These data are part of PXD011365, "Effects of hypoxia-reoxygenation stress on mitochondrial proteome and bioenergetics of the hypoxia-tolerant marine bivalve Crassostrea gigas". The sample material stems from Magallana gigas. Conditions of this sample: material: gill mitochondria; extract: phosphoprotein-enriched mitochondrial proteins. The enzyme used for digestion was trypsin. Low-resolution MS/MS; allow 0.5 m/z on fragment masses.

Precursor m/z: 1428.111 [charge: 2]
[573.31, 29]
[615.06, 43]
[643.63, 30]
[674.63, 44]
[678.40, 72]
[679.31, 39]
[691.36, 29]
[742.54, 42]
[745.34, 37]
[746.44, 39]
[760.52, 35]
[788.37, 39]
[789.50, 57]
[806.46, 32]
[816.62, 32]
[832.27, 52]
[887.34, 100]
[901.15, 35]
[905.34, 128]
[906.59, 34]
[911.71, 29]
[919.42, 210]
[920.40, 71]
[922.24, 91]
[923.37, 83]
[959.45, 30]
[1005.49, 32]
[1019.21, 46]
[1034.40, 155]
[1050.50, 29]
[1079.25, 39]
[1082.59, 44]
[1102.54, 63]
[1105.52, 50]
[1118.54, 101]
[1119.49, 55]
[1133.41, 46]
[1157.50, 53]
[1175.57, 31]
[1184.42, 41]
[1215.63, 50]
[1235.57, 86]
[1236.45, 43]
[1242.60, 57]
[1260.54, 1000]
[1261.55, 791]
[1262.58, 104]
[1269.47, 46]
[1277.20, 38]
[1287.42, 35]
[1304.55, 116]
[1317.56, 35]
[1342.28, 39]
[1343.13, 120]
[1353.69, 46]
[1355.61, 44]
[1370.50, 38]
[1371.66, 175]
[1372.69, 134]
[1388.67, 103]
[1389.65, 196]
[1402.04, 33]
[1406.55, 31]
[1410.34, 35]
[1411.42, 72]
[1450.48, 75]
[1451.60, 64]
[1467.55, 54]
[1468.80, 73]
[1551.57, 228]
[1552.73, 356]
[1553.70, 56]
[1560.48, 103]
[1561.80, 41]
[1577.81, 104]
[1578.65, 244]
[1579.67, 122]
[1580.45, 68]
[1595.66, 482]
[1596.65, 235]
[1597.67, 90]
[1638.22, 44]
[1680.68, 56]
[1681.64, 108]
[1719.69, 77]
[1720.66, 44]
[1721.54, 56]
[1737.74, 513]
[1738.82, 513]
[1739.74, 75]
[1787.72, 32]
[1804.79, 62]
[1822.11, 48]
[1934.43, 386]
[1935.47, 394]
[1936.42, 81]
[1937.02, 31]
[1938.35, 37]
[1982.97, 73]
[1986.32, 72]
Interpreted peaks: 678.40 -> y5; 806.46 -> y6 +Q; 919.42 -> y7 +L; 1034.40 -> y8 +D; 1260.54 -> y10 +PE; 1388.67 -> y11 +Q; 1551.57 -> y12 +Y; 1680.68 -> y13 +E; 1737.74 -> y14 +G; 1235.57 -> y20^2+; 922.24 -> b8; 1118.54 -> b10 +PV; 1175.57 -> b11 +G; 1304.55 -> b12 +E; 1467.55 -> b13 +Y; 1595.66 -> b14 +Q; 788.37 -> y6-18; 1242.60 -> y10-18; 1370.50 -> y11-18; 1371.66 -> y11-17; 1719.69 -> y14-18; 745.34 -> b7-17; 905.34 -> b8-17; 1157.50 -> b11-18; 1287.42 -> b12-17; 1450.48 -> b13-17; 1578.65 -> b14-17; 679.31 -> y5 isotope; 920.40 -> y7 isotope; 1119.49 -> b10 isotope; 1261.55 -> y10 isotope; 1372.69 -> y11-17 isotope; 1451.60 -> b13-17 isotope; 1579.67 -> b14-17 isotope; 1596.65 -> b14 isotope; 1738.82 -> y14 isotope
Candidate: TANVC[+57.0215]ESC[+57.0215]PVGEYQPEDLQEEC[+57.0215]IK, probability 0.99
PTMs: carbamidomethylation on C5, carbamidomethylation on C8 and carbamidomethylation on C22 | Chemical formula: C117H183N31O46S3 | Calculated monoisotopic mass: 2854.2096 Da | Intensity explained: 58% | Cleavages seen: 11 of 23 | Precursor neutral mass: 2854.207 Da